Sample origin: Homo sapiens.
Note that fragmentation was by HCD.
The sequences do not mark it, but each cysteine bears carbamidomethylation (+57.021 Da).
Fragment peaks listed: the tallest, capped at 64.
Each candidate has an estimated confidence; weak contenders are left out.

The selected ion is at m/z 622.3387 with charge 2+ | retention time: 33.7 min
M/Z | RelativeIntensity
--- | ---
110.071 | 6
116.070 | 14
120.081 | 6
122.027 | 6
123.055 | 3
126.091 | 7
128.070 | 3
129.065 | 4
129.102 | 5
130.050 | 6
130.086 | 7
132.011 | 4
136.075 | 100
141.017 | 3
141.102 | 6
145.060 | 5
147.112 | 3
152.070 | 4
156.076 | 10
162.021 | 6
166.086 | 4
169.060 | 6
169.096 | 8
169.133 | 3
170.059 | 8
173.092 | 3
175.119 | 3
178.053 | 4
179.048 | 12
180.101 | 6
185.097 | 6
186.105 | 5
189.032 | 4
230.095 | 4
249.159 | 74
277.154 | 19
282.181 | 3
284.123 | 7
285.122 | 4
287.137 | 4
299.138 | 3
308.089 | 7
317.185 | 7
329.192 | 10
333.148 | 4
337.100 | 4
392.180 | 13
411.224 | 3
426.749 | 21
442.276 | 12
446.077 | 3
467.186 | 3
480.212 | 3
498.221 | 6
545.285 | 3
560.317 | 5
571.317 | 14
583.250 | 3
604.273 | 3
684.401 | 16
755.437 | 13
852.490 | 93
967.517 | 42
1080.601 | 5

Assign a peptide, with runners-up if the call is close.
YLDPALELGPR
Confidence: 99%

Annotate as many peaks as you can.
* 136.08 = immonium Y
* 141.10 = internal PA-CO
* 169.10 = internal PA
* 175.12 = y1
* 249.16 = a2
* 277.15 = b2
* 282.18 = internal PAL
* 284.12 = internal DPA
* 329.19 = y3
* 392.18 = b3
* 411.22 = internal PALE
* 426.75 = y8^2
* 442.28 = y4
* 571.32 = y5
* 684.40 = y6
* 755.44 = y7
* 852.49 = y8
* 967.52 = y9
* 1080.60 = y10

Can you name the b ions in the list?
b2 and b3.